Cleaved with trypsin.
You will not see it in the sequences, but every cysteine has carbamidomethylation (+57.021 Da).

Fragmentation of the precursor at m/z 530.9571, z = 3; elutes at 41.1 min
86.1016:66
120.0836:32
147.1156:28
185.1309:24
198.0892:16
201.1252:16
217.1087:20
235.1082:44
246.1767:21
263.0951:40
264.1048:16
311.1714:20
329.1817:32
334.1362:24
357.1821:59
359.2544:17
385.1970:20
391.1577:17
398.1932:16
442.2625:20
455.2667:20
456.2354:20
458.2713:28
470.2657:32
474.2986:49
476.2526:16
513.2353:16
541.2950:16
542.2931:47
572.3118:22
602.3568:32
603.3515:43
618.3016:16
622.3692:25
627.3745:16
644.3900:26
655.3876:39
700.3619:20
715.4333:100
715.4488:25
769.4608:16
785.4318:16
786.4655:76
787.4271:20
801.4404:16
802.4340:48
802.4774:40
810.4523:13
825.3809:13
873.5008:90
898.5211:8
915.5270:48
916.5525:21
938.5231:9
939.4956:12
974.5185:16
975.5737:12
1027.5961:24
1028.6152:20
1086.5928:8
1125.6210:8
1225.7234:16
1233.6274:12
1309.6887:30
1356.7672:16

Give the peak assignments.
147.1156 y1 +K
246.1767 y2 +V
474.2986 y4 +DL
602.3568 y5 +Q
715.4333 y6 +L
786.4655 y7 +A
873.5008 y8 +S
334.1362 b3 +FDA
769.4608 y7-NH3
700.3619 b7-H2O
235.1082 a2
120.0836 imm F

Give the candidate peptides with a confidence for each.
FDAIGLTSALQDLVK
Est. probability: 99%

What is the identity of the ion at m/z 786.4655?
Identity of m/z 786.4655: y7 - the last 7 residues (ALQDLVK), charge 1+.

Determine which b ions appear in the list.
b3.

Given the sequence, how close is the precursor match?
The calculated m/z is 530.9628, so the error is -10.7 ppm.